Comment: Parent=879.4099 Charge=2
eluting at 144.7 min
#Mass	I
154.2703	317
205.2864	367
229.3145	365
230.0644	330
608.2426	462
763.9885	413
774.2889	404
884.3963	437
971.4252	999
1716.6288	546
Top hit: [-17.0265]-QSLSQFLSYLSAC[+57.0215]DR (about even)
Observed mass: 1756.805 Da
Marked peaks: 971.4252 -> y8, 608.2426 -> y5, 884.3963 -> y7

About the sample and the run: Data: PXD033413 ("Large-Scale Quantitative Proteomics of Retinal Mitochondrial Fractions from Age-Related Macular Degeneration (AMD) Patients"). The sample analysed here came from Homo sapiens. Sample details: material: retinal pigment epithelium, organelle-enriched fraction; clinical group: early AMD (Minnesota Grading System stage 2). enzyme=trypsin. Spectra from Orbitrap Fusion Lumos.